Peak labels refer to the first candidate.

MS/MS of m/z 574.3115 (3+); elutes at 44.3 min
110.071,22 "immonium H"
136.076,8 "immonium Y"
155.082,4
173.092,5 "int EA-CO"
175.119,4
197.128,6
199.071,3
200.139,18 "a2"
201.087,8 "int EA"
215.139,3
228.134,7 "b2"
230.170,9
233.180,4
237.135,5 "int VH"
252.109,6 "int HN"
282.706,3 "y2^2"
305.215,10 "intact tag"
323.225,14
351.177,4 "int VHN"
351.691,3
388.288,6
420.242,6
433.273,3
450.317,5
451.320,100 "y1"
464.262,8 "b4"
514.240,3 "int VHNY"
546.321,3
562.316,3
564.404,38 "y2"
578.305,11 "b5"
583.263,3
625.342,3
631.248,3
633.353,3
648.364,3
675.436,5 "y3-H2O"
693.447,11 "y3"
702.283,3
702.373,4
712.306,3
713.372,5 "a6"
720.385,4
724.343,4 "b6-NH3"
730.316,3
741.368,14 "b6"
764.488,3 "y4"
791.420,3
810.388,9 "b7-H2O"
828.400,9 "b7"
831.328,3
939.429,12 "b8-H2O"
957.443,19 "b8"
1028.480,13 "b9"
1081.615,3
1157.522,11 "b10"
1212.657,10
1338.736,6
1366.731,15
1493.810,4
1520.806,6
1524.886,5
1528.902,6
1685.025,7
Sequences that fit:
- NIVHNYSEAEIK[TMTpro] - 99%
Modified residues: a TMTpro tag on K12; Theoretical neutral mass: 1719.9116 Da; Precursor error: +0.6 ppm; Explained intensity: 68%; Bond coverage: 9 of 11; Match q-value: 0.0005

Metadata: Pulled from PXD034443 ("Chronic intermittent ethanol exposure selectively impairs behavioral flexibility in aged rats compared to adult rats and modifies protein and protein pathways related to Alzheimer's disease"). Sample species: Rattus norvegicus. Recorded for this sample: material: hippocampus; time: young adult (8 weeks old at start); tmt mix: ethanol gavage and water gavage rats; fraction: 1. Digestion of the proteins employed trypsin. Instrument of acquisition: Q Exactive HF.